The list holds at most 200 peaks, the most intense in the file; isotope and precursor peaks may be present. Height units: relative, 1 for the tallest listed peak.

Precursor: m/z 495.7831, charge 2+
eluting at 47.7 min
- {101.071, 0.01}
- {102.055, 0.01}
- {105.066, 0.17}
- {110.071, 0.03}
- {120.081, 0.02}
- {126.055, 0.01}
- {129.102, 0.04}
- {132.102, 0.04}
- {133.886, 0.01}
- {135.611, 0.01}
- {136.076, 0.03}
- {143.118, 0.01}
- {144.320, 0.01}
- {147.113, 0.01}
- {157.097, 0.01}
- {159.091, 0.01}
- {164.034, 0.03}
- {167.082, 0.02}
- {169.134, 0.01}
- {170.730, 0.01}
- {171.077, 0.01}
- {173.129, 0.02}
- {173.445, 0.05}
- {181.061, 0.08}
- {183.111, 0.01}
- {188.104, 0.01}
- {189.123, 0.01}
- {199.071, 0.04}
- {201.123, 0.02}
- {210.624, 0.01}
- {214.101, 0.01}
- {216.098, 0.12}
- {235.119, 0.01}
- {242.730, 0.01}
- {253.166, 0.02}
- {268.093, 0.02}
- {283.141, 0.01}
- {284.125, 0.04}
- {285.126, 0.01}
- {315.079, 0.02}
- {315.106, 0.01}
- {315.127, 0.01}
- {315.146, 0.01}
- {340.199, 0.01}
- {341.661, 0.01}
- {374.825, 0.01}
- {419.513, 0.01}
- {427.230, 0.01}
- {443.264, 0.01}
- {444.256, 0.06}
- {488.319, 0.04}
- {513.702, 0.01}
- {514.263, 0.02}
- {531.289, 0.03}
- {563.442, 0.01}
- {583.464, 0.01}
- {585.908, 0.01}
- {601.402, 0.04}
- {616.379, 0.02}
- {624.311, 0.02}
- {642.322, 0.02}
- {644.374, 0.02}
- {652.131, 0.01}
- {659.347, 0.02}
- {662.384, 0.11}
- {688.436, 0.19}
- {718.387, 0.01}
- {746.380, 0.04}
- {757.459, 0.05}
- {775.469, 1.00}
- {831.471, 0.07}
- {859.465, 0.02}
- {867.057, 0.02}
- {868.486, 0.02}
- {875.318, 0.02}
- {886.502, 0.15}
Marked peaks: 132.102 (y1 +I), 488.319 (y4 +RSL), 601.402 (y5 +L), 688.436 (y6 +S), 775.469 (y7 +S), 216.098 (b2 +SQ), 659.347 (b6), 746.380 (b7 +S), 859.465 (b8 +L), 757.459 (y7-H2O), 886.502 (y8-NH3), 443.264 (y8-H2O^2+), 199.071 (b2-NH3), 642.322 (b6-NH3), 188.104 (a2), 718.387 (a7), 831.471 (a8), 173.129 (SL-CO internal), 183.111 (SL-H2O internal), 201.123 (SL internal), 444.256 (SSLR internal), 101.071 (imm(Q))
ID: SQSSLRSLI 0.99
Modifications: none
Monoisotopic mass: 989.5506 Da
Error: +1.1 ppm
Protein: Kremen protein 2 (KREMEN2, Q8NCW0)
Observed mass: 989.552 Da
Stretches of unproven order: S1-Q2

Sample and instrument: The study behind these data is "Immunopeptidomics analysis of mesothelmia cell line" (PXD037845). The sample material stems from Homo sapiens. Protease digestion: not performed. Instrument: Orbitrap Fusion.